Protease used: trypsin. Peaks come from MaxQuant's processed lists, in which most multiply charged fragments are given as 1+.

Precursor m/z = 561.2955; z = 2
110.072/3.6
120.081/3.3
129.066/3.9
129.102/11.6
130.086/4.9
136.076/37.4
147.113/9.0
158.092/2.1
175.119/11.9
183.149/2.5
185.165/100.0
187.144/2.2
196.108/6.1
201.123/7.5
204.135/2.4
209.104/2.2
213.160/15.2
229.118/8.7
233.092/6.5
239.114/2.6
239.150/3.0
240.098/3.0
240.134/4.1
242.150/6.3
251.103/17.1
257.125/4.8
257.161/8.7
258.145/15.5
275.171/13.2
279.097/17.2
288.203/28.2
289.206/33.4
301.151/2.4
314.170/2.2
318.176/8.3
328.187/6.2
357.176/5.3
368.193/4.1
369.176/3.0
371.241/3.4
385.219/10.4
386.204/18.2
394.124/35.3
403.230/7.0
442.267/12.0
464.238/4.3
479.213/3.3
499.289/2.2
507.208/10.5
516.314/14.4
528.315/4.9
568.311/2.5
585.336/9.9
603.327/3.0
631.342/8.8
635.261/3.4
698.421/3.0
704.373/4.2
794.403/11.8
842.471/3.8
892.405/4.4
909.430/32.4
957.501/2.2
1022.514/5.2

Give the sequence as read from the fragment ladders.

The precursor has m/z 561.2955 and charge 2+, which gives a neutral mass of 1120.576 Da.

y-ion ladder, read starting at the C-terminus, from H2O plus a proton (19.018):
y1 147.113: +128.095 = K
y2 275.171: +128.058 = Q
y3 403.230: +128.059 = Q
y4 516.314: +113.084 = L/I
y5 631.342: +115.028 = D
y6 794.403: +163.061 = Y
y7 909.430: +115.027 = D
y8 1022.514: +113.084 = L/I
End of the y ladder to MH+: 99.07 = V

The b ladder begins at 1.007 (a proton) and is read from the N-terminus:
b2 213.160: +212.153 = maybe L/I + V; order not shown
b3 328.187: +115.027 = D

The match is VIDYDLQQK (calculated mass 1120.576 Da). The masses do not tell L from I, so that choice is not read from the ladders.

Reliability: very high
Explained peaks:
129.102 y1-H2O
130.086 y1-NH3
136.076 immonium Y
147.113 y1
185.165 a2
201.123 internal ID-CO
213.160 b2
229.118 internal ID
242.150 internal LQ
251.103 internal DY-CO
257.125 internal QQ
257.161 y2-H2O
258.145 y2-NH3
275.171 y2
279.097 internal DY
328.187 b3
357.176 internal DLQ
385.219 y3-H2O
386.204 y3-NH3
394.124 internal DYD
403.230 y3
499.289 y4-NH3
507.208 internal IDYD
516.314 y4
631.342 y5
794.403 y6
892.405 y7-NH3
909.430 y7
1022.514 y8